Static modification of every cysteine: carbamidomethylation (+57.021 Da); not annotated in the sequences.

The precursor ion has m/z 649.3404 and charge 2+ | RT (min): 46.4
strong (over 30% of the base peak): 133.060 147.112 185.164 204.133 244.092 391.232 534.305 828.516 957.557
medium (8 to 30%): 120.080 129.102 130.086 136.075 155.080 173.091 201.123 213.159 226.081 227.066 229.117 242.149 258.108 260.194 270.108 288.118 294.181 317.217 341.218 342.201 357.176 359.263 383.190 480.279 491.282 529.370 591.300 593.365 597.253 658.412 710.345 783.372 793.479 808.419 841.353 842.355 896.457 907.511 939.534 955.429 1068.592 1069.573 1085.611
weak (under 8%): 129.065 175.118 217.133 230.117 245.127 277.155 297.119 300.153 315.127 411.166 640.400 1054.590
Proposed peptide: DQFNSILYIGK
Match confidence: 0.99
Mods: none; Chemical formula: C60H92N14O18; Calculated monoisotopic mass: 1296.6714 Da; Observed mass: 1296.666 Da
Identified fragments: {"120.080": "imm. F", "129.102": "y(1)-H2O+", "130.086": "y(1)-NH3+", "136.075": "imm. Y", "147.112": "y(1)+", "204.133": "y(2)+", "226.081": "b(2)-H2O+", "227.066": "b(2)-NH3+", "244.092": "b(2)+", "317.217": "y(3)+", "480.279": "y(4)+", "593.365": "y(5)+", "793.479": "y(7)+", "1054.590": "y(9)+"}
Further peaks fit a co-eluting peptide: VIQEGLEGLVLK (2+, m/z 649.39): b(2)+ 213.159, y(2)+ 260.194, b(3)+ 341.218, y(3)+ 359.263, y(5)+ 529.370, y(6)+ 658.412, y(8)+ 828.516, y(9)+ 957.557, y(10)+ 1085.611

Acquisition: Peptides were produced with trypsin as the protease. The instrument was Orbitrap Exploris 480, and the fragmentation method was HCD.